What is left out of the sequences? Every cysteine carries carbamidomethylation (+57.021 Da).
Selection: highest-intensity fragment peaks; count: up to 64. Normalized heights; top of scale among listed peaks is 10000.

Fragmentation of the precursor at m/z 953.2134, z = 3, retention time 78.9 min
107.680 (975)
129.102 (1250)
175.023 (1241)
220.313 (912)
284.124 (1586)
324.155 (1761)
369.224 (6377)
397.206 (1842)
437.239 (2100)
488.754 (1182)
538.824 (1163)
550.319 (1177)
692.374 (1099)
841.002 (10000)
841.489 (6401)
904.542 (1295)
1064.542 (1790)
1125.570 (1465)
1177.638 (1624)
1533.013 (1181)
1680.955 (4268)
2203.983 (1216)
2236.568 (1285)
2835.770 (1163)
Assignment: LPADPSLALDALPPELLVQVLSHVPPR, low, 60% or anything else, low, 40%
Neutral mass: 2856.618 Da
Annotated peaks:
107.680 (975) (n/a)
129.102 (1250) (n/a)
175.023 (1241) (n/a)
220.313 (912) (n/a)
284.124 (1586) (internal-PAD)
324.155 (1761) (internal-PPE)
369.224 (6377) (y3)
397.206 (1842) (b4)
437.239 (2100) (internal-LPPE)
488.754 (1182) (n/a)
538.824 (1163) (n/a)
550.319 (1177) (internal-PPELL)
692.374 (1099) (y6)
841.002 (10000) (y15^2)
841.489 (6401) (n/a)
904.542 (1295) (y8)
1064.542 (1790) (b11)
1125.570 (1465) (n/a)
1177.638 (1624) (b12)
1533.013 (1181) (n/a)
1680.955 (4268) (y15)
2203.983 (1216) (n/a)
2236.568 (1285) (n/a)
2835.770 (1163) (n/a)

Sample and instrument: Sample from Homo sapiens. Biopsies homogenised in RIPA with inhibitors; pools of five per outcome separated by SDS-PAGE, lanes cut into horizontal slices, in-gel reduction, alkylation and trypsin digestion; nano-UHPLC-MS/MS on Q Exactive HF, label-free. Experimental condition: run type: fraction series; material: kidney cortex biopsy, pooled; fraction: gel slice 18. Protein cleavage by trypsin. Spectra were acquired on Q Exactive HF.